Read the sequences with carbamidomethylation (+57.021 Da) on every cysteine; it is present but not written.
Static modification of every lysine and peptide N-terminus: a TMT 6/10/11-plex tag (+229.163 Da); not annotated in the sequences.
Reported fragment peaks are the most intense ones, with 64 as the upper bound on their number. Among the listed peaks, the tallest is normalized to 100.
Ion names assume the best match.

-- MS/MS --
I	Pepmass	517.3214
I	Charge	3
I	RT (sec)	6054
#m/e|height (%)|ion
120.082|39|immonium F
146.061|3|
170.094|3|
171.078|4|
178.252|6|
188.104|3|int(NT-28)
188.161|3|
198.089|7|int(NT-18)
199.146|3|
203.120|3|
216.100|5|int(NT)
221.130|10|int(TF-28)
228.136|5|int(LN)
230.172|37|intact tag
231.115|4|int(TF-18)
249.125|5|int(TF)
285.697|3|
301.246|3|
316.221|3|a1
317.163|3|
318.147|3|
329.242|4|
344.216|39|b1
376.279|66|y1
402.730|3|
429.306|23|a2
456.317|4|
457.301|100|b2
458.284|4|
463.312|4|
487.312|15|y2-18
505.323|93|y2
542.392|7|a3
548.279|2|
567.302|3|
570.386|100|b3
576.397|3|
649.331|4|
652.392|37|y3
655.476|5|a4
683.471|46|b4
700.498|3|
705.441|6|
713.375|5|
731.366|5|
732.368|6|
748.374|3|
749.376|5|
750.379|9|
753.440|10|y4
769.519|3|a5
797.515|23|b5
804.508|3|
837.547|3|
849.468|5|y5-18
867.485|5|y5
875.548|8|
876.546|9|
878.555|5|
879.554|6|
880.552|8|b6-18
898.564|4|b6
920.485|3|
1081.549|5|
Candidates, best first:
1. NILLNTFEK - almost certain
Chemical formula: C66[13C]8H122N14[15N]2O19; Error: +9.2 ppm; Share of listed intensity explained: 82%; Bond coverage: 8 of 8; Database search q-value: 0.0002; Protein's organism: Desulfitobacterium hafniense; Measured neutral mass: 1548.942 Da

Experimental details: Species sampled: Desulfitobacterium hafniense DCB-2. Experimental condition: strain: DCB-2; material: cells; extract: OFF-Gel peptide fraction; fraction: 07. Proteins were cut into peptides with trypsin. Instrument: Orbitrap Fusion Lumos, HCD.